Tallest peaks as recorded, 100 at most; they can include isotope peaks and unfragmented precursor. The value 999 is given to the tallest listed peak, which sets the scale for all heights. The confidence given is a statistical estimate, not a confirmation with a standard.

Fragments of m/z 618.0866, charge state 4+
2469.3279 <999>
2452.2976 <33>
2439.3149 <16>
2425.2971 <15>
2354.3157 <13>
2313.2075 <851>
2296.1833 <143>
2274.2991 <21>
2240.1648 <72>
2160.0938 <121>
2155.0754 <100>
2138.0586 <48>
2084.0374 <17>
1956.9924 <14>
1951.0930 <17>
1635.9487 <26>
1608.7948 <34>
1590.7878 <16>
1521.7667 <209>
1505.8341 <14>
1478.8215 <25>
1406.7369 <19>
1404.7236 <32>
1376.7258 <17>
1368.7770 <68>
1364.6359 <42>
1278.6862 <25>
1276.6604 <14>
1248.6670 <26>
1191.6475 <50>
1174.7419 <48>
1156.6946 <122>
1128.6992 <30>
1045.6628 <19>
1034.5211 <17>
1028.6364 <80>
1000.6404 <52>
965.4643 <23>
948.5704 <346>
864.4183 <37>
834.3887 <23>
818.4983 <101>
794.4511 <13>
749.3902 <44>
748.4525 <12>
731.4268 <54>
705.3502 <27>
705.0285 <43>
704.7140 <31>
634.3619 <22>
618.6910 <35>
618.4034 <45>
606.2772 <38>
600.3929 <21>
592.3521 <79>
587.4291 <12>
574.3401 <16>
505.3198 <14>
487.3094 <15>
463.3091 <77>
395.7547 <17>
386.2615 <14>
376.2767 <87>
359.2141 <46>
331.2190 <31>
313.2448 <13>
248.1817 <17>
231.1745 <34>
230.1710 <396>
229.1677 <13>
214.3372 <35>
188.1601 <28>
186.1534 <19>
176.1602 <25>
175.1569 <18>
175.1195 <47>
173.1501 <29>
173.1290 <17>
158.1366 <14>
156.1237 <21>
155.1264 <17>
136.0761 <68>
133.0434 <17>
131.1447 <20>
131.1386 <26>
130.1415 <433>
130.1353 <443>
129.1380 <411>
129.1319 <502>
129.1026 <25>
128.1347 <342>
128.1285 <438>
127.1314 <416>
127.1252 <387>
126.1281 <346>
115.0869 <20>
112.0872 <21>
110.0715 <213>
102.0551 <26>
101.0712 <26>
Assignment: (tmt)-EC(cam)SVEK(tmt)GTGDSLRESK(tmt) (0.99)
Mods: a TMT 6/10/11-plex tag on the N-terminus, carbamidomethylation on C2, a TMT 6/10/11-plex tag on K6 and a TMT 6/10/11-plex tag on K16; Molecular formula: C94[13C]12H180N25[15N]3O36S; Precursor mass error: +1.0 ppm; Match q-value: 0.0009; Protein's organism: Homo sapiens; Observed mass: 2468.317 Da; Residues whose order the peaks leave open: T8-G9
Fragment assignments:
imm(E)	102.0551
imm(R-NH3)	112.0872
reporter	126.1281
reporter	127.1252
reporter	127.1314
reporter	128.1285
reporter	128.1347
reporter	129.1319
reporter	129.1380
reporter	130.1353
reporter	130.1415
reporter	131.1386
reporter	131.1447
imm(C(cam))	133.0434
tag ion	230.1710
tag ion iso1	231.1745
a1	331.2190
b1	359.2141
y1	376.2767
y2	463.3091
y3-H2O	574.3401
y3	592.3521
b3	606.2772
b4	705.3502
y4-NH3	731.4268
y4	748.4525
b5	834.3887
y6	948.5704
b6	1191.6475
b7	1248.6670
y10	1278.6862
b9	1406.7369
b10	1521.7667
b11-H2O	1590.7878
b11	1608.7948
y11	1635.9487
y14	1951.0930
precursor	2469.3279

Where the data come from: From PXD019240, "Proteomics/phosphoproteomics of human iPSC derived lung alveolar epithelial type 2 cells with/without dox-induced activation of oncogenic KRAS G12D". The sample originates from Homo sapiens. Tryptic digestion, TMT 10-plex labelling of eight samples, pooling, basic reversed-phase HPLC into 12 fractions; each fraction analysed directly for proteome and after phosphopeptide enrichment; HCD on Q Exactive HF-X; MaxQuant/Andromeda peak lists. Digestion: trypsin. For these measurements the instrument was Q Exactive HF-X. Note that fragments of known charge are reported as if singly charged.